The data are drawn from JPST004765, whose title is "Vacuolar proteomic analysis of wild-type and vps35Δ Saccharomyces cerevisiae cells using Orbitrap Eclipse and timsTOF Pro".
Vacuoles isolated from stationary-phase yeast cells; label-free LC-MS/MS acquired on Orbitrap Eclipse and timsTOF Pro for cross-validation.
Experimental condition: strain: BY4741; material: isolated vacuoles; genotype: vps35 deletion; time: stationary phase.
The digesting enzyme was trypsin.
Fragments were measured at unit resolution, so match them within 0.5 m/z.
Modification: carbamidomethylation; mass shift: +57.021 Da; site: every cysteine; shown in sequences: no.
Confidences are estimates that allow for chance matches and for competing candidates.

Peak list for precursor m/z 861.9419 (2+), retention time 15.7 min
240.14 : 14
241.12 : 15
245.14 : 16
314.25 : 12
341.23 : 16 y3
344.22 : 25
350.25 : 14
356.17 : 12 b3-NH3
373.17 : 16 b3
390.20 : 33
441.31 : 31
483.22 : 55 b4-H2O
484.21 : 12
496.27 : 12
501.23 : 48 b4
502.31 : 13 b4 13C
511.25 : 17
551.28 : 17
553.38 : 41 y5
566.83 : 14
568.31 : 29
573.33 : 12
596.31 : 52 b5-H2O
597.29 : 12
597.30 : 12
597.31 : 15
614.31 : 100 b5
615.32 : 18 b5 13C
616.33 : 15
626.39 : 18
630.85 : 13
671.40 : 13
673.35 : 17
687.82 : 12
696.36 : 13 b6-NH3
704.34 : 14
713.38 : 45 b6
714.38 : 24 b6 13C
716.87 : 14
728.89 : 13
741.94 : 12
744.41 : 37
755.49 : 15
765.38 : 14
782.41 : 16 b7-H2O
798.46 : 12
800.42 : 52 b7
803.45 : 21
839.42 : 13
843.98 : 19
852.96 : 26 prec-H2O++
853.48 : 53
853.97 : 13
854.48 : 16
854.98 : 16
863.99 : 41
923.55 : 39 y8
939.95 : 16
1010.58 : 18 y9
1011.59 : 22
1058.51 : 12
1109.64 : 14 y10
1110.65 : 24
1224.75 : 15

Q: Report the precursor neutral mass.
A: Applying (m/z − 1.00728) × 2 yields 1721.869 Da.

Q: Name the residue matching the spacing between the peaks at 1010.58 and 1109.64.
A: It works out to 99.06, which fits valine (V) (residue mass 99.07).

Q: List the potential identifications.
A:
  ENEQIVSPCLIVHGK, probability 0.99

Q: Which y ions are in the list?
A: y3, y5, y8, y9 and y10.

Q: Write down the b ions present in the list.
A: b3, b4, b5, b6 and b7.

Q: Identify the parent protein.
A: Putative zinc metalloproteinase YIL108W (YIL108W, P40483), residues 14 to 28.